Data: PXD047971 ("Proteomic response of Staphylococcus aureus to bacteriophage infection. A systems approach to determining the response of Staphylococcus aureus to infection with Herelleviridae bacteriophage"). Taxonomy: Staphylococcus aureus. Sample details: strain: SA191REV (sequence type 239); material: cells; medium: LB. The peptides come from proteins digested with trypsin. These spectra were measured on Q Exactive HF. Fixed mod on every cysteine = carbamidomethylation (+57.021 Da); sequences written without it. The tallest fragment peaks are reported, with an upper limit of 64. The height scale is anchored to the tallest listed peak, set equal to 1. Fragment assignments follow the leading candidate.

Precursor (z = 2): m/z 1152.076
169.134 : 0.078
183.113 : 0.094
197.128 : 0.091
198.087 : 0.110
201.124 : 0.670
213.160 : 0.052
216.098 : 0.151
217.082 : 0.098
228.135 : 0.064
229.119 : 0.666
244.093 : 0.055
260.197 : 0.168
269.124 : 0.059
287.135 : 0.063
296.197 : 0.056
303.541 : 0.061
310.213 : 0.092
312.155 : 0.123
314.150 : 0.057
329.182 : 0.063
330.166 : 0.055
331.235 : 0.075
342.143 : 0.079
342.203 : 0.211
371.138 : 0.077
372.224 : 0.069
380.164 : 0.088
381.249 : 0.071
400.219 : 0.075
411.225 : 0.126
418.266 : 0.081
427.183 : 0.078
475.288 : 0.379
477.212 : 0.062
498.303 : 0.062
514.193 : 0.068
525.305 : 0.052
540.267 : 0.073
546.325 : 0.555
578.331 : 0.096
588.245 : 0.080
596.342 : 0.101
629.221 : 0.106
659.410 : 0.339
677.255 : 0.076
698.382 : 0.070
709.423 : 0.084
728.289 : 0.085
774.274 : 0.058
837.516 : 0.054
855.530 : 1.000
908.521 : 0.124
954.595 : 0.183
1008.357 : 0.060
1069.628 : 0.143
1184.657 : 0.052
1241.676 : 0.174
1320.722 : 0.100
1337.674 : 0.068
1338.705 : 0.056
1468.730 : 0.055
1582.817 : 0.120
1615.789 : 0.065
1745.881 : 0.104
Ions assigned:
y_9 855.530
a_2 201.124
b_2 229.119
y_6 546.325
y_5 475.288
y_7 659.410
b_3 342.203
y_10 954.595
y_13 1241.676
y_2 260.197
internal AGS 216.098
y_11 1069.628
b_4-H2O 411.225
internal DVP 312.155
y_16 1582.817
internal AGS-H2O 198.087
y_17 1745.881
y_14-H2O 1320.722
internal SE 217.082
internal PVI 310.213
internal VP 197.128
y_4 418.266
internal D(-18.01)FP 342.143
internal VP-CO 169.134
internal DDVP 427.183
y_3 331.235
b_5-H2O 540.267
internal PVIA 381.249
internal IAGS 329.182
internal AGSA 287.135
internal VPV 296.197
internal LSE 330.166
y_9-H2O 837.516
internal PVIAGS 525.305
internal VI 213.160
y_12 1184.657
Proposed peptide: DLLSEYD(-18.01)FPGDDVPVIAGSALK 80%; else something unlisted 20%
Precursor neutral mass: 2302.137 Da